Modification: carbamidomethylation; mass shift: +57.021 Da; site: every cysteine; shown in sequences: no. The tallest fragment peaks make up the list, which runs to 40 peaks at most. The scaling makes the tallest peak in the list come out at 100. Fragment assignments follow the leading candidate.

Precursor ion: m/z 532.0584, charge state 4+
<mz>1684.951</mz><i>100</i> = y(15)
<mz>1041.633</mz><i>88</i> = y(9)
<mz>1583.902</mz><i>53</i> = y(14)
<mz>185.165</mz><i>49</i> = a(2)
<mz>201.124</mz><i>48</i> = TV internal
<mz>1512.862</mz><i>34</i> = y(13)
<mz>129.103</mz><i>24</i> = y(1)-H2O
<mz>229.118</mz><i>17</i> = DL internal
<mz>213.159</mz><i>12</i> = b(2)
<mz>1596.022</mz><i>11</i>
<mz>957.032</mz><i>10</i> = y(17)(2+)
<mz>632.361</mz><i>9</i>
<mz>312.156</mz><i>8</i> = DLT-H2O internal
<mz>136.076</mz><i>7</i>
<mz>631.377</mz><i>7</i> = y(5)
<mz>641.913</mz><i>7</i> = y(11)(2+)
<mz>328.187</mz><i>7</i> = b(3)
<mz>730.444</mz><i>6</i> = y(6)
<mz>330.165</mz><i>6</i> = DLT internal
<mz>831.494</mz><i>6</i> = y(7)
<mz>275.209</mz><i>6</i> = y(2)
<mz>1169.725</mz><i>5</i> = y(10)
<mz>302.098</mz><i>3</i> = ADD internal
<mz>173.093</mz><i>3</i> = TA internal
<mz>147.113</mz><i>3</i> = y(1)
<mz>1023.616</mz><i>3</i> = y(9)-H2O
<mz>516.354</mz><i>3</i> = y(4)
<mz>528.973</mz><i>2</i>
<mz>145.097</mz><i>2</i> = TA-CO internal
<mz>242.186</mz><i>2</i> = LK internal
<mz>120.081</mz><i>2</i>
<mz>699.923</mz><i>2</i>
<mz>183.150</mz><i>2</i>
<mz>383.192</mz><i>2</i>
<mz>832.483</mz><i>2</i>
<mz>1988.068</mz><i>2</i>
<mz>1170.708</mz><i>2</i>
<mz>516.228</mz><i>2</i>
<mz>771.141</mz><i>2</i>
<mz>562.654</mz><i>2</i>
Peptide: LVDLTADDLKPLTVN[Deamidated]QIKK [0.98]
Modified residues: deamidation on N15
Elemental formula: C95H165N23O31
Monoisotopic mass: 2124.2042 Da
Error: +0.1 ppm
Share of listed intensity explained: 91%
Bond coverage: 14 of 18
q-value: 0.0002
Observed mass: 2124.204 Da
Order not fixed by the main ion series: L1-V2, P11-L12, Q16-I17

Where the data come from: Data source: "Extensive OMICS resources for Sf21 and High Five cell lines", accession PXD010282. Species in the dataset: Spodoptera frugiperda and Trichoplusia ni. Sample details: strain: High Five; material: cells; extract: tryptic peptides, high pH reversed-phase prefractionated; method: MaxQuant Andromeda peak list, HCD FTMS. The proteins had been digested by trypsin. The software merged each recognised isotope cluster into one peak at charge 1.